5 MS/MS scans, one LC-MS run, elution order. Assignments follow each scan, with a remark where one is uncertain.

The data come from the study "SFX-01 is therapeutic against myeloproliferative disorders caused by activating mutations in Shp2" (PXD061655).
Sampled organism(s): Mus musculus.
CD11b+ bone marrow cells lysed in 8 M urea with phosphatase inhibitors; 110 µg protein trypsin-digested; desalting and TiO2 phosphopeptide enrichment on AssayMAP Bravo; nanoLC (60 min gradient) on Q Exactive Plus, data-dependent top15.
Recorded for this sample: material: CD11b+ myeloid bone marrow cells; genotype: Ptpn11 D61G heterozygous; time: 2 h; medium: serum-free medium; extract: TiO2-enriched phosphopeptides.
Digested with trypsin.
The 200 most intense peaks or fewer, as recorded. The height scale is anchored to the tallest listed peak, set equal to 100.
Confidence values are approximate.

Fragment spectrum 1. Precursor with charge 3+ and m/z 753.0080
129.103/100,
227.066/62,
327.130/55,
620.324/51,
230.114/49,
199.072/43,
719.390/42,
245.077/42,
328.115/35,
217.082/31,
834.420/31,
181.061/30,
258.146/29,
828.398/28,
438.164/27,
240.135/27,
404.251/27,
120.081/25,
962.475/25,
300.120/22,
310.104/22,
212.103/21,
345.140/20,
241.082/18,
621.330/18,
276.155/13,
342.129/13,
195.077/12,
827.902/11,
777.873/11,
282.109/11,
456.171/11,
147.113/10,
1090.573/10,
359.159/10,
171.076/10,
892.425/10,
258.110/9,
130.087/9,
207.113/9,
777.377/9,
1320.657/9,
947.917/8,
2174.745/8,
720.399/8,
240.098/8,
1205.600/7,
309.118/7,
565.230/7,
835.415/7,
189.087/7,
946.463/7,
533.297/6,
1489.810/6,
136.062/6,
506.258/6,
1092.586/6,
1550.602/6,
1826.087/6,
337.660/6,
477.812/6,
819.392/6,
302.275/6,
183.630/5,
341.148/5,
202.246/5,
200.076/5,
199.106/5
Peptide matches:
1. EDTQETSFNDKQDVSEKEK (confidence 0.99)
Molecular formula: C92H145N25O41
Source protein: Neutrophilic granule protein (Ngp, O08692)
Peak labels: 120.081: F immonium; 129.103: y1-H2O; 130.087: y1-NH3; 147.113: y1; 171.076: int(TS-H2O); 189.087: int(TS); 212.103: int(TQ-H2O); 217.082: a2; 227.066: b2-H2O; 230.114: int(TQ); 240.098: int(QE-H2O); 245.077: b2; 258.110: int(QE); 258.146: y2-H2O; 276.155: y2; 327.130: int(DTQ-H2O); 328.115: b3-H2O; 341.148: int(TQE-H2O); 345.140: int(DTQ); 359.159: int(TQE); 404.251: y3; 456.171: b4-H2O; 533.297: y4; 620.324: y5; 621.330: y5 iso1; 719.390: y6; 720.399: y6 iso1; 777.377: y13^2+; 777.873: y13^2+ iso1; 819.392: y14-NH3^2+; 827.902: y14^2+; 834.420: y7; 892.425: y15^2+; 962.475: y8; 1090.573: y9; 1205.600: y10

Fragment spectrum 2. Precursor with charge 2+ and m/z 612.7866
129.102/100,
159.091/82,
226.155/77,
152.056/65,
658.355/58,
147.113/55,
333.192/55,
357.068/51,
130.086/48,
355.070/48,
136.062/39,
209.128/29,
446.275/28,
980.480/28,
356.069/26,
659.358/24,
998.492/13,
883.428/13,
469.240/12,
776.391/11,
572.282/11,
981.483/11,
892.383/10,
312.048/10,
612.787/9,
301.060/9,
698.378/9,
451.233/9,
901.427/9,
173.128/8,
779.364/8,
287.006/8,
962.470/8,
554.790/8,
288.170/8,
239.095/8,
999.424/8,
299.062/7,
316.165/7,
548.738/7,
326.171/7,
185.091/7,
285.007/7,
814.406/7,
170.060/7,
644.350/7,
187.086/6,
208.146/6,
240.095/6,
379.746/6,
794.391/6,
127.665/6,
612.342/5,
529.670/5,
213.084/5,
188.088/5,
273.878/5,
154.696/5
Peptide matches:
1. KPSSS[Phospho]PDLWK (confidence 0.70)
2. KPSS[Phospho]SPDLWK (confidence 0.15)
3. KPS[Phospho]SSPDLWK (confidence 0.10)
Same sequence; the site is what is uncertain.
Source protein: Chromosome alignment-maintaining phosphoprotein 1 (Champ1, Q8K327)
Peak labels, assuming the first: 129.102: y1-H2O; 130.086: y1-NH3; 147.113: y1; 159.091: W immonium; 185.091: int(PS); 208.146: b2-H2O; 209.128: b2-NH3; 226.155: b2; 316.165: y2-NH3; 326.171: int(PDL); 333.192: y2; 446.275: y3; 469.240: b5-H3PO4; 548.738: y9^2+; 612.787: p^2+; 658.355: y5; 659.358: y5 iso1; 814.406: y7-H3PO4; 892.383: b8; 980.480: b9-H3PO4; 981.483: b9-H3PO4 iso1; 998.492: y9-H3PO4; 999.424: y8

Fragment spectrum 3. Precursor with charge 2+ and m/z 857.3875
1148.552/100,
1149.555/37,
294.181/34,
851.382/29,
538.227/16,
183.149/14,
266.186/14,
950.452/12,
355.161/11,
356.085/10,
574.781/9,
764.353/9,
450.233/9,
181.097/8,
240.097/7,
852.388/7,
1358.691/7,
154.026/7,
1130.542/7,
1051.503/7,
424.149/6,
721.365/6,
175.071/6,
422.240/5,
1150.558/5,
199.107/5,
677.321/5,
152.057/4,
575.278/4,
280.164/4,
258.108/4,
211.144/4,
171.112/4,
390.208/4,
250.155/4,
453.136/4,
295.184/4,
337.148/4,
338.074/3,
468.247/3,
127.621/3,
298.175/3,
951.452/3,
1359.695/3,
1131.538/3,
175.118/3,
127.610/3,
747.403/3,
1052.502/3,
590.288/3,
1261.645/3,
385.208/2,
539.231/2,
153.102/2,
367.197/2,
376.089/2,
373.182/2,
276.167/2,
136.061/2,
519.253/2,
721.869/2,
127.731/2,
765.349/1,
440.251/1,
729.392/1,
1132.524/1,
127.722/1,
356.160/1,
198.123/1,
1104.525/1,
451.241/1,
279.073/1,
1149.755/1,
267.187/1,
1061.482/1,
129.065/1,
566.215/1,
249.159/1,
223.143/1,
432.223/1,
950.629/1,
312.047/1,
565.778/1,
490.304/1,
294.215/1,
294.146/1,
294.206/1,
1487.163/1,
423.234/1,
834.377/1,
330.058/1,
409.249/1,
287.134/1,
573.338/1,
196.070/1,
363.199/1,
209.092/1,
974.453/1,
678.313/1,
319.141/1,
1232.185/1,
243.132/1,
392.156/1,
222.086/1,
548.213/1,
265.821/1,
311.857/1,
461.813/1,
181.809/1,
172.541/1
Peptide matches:
1. SST[Phospho]PLPTVSSSAENTR (confidence 0.98)
Molecular formula: C66H113N20O31P
Source protein: Lamina-associated polypeptide 2, isoforms alpha/zeta (Tmpo, Q61033)
Peak labels: 171.112: int(PT-CO); 175.071: b2; 175.118: y1; 181.097: int(PT-H2O); 183.149: int(PL-CO); 199.107: int(PT); 211.144: int(PL); 258.108: b3-H3PO4; 276.167: y2; 279.073: int(T[Phospho]P); 280.164: int(PTV-H2O); 298.175: int(PTV); 338.074: b3-H2O; 355.161: b4-H3PO4; 356.085: b3; 373.182: y3-NH3; 385.208: int(PTVS); 390.208: y3; 392.156: int(T[Phospho]PL); 453.136: b4; 468.247: b5-H3PO4; 519.253: y4; 538.227: a5; 539.231: a5 iso1; 548.213: b5-H2O; 565.778: y11-H2O^2+; 566.215: b5; 574.781: y11^2+; 575.278: y11^2+ iso1; 590.288: y5; 677.321: y6; 721.365: y14-H3PO4^2+; 721.869: y14-H3PO4^2+ iso1; 764.353: y7; 851.382: y8; 852.388: y8 iso1; 950.452: y9; 951.452: y9 iso1; 1051.503: y10; 1052.502: y10 iso1; 1130.542: y11-H2O; 1131.538: y11-H2O iso1; 1148.552: y11; 1149.555: y11 iso1; 1150.558: y11 iso2; 1261.645: y12; 1358.691: y13; 1359.695: y13 iso1

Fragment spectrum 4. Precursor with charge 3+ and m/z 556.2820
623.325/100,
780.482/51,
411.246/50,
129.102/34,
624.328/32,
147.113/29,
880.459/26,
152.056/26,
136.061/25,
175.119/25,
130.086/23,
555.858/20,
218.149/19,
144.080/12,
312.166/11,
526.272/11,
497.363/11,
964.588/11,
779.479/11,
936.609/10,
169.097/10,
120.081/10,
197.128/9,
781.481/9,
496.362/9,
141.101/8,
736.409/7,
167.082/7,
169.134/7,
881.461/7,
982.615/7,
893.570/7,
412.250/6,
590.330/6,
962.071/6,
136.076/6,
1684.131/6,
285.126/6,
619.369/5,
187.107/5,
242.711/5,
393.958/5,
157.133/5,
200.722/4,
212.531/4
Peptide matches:
1. VPALAS[Phospho]PAGSLPDHVR (confidence 0.90)
Molecular formula: C70H116N21O24P
Source protein: DNA (cytosine-5)-methyltransferase 1 (Dnmt1, P13864)
Peak labels: 169.134: a2; 175.119: y1; 197.128: b2; 312.166: y5^2+; 411.246: y3; 412.250: y3 iso1; 526.272: y4; 623.325: y5; 624.328: y5 iso1; 736.409: y6; 880.459: y8; 881.461: y8 iso1

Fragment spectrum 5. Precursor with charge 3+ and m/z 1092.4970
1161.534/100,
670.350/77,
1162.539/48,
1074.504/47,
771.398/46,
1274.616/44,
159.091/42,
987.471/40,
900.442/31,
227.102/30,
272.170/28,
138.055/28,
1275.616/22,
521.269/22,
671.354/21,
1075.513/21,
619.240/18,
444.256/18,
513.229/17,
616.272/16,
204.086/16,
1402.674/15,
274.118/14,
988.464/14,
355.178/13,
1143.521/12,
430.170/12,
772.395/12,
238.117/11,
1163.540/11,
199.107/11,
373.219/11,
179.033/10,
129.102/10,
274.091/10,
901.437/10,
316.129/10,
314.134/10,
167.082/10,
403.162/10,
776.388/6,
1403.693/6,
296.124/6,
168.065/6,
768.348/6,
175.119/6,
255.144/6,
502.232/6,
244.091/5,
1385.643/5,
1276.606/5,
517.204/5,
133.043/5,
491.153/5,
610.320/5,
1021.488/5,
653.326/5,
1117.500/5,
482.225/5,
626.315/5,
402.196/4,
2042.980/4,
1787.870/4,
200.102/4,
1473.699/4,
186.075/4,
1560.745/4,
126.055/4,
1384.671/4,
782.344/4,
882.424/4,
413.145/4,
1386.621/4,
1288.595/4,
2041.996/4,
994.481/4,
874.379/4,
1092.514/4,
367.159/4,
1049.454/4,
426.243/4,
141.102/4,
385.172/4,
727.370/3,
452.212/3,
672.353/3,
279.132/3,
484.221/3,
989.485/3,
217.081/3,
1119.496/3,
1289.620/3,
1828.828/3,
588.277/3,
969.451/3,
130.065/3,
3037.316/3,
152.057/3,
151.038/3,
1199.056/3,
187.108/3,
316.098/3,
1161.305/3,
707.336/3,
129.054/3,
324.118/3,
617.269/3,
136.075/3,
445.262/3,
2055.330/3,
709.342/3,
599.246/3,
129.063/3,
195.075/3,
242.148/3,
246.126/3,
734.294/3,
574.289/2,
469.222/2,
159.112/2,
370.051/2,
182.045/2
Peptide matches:
1. VSWENPS[Phospho]PEKPSAPESAQLSSSETPEATPR (confidence 0.95)
Molecular formula: C136H212N37O55P
Source protein: Pleckstrin homology domain-containing family O member 2 (Plekho2, Q8K124)
Peak labels: 159.091: W immonium; 159.112: a2; 175.119: y1; 187.108: b2; 199.107: int(TP); 200.102: int(AQ); 217.081: int(ES); 227.102: int(PE); 242.148: int(QL); 244.091: int(EN); 255.144: y2-NH3; 272.170: y2; 274.118: int(SW); 296.124: int(PES-H2O); 314.134: int(PES); 316.129: int(WE); 355.178: b3-H2O; 373.219: y3; 385.172: int(SAPE); 403.162: int(SWE); 426.243: y4-H2O; 430.170: int(WEN); 444.256: y4; 445.262: y4 iso1; 482.225: int(PSAPE); 484.221: b4-H2O; 491.153: int(PS[Phospho]PE); 502.232: b4; 513.229: int(PESAQ); 517.204: int(SWEN); 588.277: a5; 599.246: b5-NH3; 610.320: int(PEKPSA); 616.272: b5; 617.269: b5 iso1; 626.315: int(PESAQL); 653.326: y6-NH3; 670.350: y6; 671.354: y6 iso1; 672.353: y6 iso2; 771.398: y7; 772.395: y7 iso1; 782.344: b7-H3PO4; 882.424: y8-H2O; 900.442: y8; 969.451: y9-H2O; 987.471: y9; 1021.488: y20^2+; 1049.454: b19-NH3^2+; 1074.504: y10; 1075.513: y10 iso1; 1143.521: y11-H2O; 1161.534: y11; 1162.539: y11 iso1; 1163.540: y11 iso2; 1274.616: y12; 1275.616: y12 iso1; 1384.671: y13-H2O; 1385.643: y13-NH3; 1402.674: y13; 1560.745: y15